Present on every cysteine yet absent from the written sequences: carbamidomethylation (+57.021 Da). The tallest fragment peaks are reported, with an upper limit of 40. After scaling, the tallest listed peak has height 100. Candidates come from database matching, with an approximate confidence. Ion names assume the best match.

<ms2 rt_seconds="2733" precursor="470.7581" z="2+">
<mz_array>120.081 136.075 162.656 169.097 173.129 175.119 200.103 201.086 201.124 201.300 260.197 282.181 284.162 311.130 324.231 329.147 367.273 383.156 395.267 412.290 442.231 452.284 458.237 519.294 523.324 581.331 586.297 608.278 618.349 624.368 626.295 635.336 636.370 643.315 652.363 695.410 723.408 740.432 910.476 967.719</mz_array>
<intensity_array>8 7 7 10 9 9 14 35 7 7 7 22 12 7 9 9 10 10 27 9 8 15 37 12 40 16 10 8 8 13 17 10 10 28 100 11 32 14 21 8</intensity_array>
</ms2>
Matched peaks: 169.097: b2 +AP, 282.181: b3 +L, 395.267: b4 +L, 523.324: b5 +Q, 652.363: b6 +E, 723.408: b7 +A, 200.103: y2-H2O, 201.086: y2-NH3, 635.336: b6-NH3, 367.273: a4, 624.368: a6, 695.410: a7, 324.231: internal PLL, 329.147: internal QEA, 442.231: internal LQEA, 452.284: internal PLLQ, 581.331: internal PLLQE
Hits:
1) APLLQEAQA (confidence 98%)
Modified residues: none
Calculated monoisotopic mass: 939.5025 Da
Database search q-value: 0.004
Order not fixed by the main ion series: A1-P2, Q8-A9

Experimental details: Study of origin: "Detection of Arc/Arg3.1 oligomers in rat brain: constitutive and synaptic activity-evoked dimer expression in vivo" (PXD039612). The sample analysed here came from Rattus norvegicus. The digest was prepared with trypsin. For these measurements the instrument was Orbitrap Exploris 480 and fragmentation was done by HCD.